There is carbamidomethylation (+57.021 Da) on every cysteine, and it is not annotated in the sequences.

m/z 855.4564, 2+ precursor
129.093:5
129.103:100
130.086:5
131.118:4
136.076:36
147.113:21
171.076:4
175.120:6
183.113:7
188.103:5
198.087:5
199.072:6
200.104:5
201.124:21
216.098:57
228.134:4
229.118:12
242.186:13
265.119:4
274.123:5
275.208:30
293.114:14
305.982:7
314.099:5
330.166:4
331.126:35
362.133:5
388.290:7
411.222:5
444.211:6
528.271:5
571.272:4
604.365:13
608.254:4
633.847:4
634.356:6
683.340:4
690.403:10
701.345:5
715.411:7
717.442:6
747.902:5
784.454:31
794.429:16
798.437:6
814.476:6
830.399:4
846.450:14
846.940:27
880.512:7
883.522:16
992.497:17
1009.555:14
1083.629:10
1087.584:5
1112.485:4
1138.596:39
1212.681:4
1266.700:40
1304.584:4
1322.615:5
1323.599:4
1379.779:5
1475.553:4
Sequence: NTDIKEEYLSEIKK
Probability: 0.90
Modified residues: none | Error: +5.8 ppm | Matched intensity: 76% | Bonds covered: 12 of 13 | Source protein: Nitroreductase-family protein (CD630_11250, Q18AY4) | Neutral mass: 1708.898 Da
Ion assignments:
y1-H2O	129.103
y1-NH3	130.086
Y immonium	136.076
y1	147.113
internal-LS-H2O	183.113
a2	188.103
b2-H2O	198.087
b2-NH3	199.072
internal-LS	201.124
b2	216.098
internal-DI	229.118
internal-IK	242.186
internal-EY-CO	265.119
y2	275.208
internal-EY	293.114
b3-NH3	314.099
internal-TDI	330.166
b3	331.126
y3	388.290
b4	444.211
y5	604.365
y10(2+)	633.847
b6-H2O	683.340
y11(2+)	690.403
b6	701.345
y6	717.442
y12(2+)	747.902
y13(2+)	798.437
b7	830.399
parent-H2O(2+)	846.450
parent-NH3(2+)	846.940
y7	880.512
y8	1009.555
y9	1138.596
y10	1266.700
b11-H2O	1304.584
b11	1322.615
y11	1379.779

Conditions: Sample: Clostridioides difficile 630. Recorded for this sample: strain: 630; material: spores; extract: total spore proteins, urea 8 M. Peptides were produced with trypsin as the protease. MS2 spectra: HCD, acquired on Q Exactive HF.